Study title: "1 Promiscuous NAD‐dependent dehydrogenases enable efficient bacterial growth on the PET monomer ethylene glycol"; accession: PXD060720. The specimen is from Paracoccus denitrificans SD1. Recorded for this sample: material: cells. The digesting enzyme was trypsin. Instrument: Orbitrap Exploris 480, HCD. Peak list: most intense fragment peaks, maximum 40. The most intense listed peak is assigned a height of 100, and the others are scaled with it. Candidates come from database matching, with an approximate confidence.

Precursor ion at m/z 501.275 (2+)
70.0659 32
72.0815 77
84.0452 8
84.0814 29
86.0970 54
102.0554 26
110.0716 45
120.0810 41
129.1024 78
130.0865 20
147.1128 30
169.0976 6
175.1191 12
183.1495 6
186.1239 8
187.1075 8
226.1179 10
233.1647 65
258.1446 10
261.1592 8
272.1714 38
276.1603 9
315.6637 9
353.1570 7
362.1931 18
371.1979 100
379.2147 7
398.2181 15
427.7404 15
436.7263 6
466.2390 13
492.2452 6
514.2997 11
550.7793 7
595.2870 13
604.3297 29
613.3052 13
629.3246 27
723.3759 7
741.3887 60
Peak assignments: 147.1128 [y1], 604.3297 [y5], 741.3887 [y6], 371.1979 [y6++], 427.7404 [y7++], 261.1592 [b2], 398.2181 [b3], 613.3052 [b5], 129.1024 [y1-H2O], 130.0865 [y1-NH3], 258.1446 [y2-H2O], 723.3759 [y6-H2O], 362.1931 [y6-H2O++], 233.1647 [a2], 353.1570 [internal-HSQ], 466.2390 [internal-IHSQ], 84.0452 [imm E-H2O], 84.0814 [imm K-NH3], 86.0970 [imm L/I], 102.0554 [imm E], 110.0716 [imm H], 120.0810 [imm F]
Sequences that fit:
1. FIHSQIEK - high, 99%
Formula: C46H72N12O13
Monoisotopic mass: 1000.5342 Da
Cleavages seen: 5 of 7
Precursor neutral mass: 1000.535 Da
Residues the ladder does not order: S4-Q5, I6-E7